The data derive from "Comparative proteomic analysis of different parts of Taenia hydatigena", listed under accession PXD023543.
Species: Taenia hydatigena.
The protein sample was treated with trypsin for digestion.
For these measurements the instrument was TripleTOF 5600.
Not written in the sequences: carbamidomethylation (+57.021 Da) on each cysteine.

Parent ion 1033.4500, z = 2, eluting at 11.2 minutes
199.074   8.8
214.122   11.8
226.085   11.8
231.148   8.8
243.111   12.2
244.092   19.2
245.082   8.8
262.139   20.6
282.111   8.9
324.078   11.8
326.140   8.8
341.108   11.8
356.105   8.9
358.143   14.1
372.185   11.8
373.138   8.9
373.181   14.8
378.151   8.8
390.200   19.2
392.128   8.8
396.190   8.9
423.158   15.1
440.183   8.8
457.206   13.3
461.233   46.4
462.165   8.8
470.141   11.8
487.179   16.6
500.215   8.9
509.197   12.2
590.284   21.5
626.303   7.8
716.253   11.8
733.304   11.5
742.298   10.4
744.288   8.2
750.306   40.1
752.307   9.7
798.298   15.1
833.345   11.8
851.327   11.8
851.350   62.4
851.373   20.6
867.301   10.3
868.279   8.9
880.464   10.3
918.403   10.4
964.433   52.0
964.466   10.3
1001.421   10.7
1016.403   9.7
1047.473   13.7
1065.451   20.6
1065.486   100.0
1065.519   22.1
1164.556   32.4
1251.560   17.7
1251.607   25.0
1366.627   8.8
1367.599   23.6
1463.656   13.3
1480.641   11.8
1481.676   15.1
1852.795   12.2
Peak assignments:
262.139 y2
390.200 y3
461.233 y4
590.284 y5
750.306 y6
851.350 y7
964.433 y8
1065.486 y9
1164.556 y10
1251.607 y11
626.303 y11^2+
1366.627 y12
1480.641 y13
1852.795 y16
214.122 b2
457.206 b4
1001.421 b9
372.185 y3-H2O
833.345 y7-H2O
1047.473 y9-H2O
1463.656 y13-NH3
440.183 b4-NH3
798.298 b7-NH3
243.111 NQ internal
244.092 QD internal
373.138 QDE internal
462.165 TCEA internal
487.179 NQDE internal
Proposed peptides:
1) VNQDENDSVTLTCEAQDK | almost certain
Modified residues: only the fixed ones; Elemental formula: C81H132N24O37S; Calculated mass: 2064.8906 Da; Precursor error: -2.5 ppm; Intensity explained: 59%; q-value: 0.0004; Source protein: Basement membrane-specific heparan sulfate proteoglycan core protein (TcWFU_005152, A0ABR4QRE0); Protein positions: 4711-4728; Neutral mass: 2064.885 Da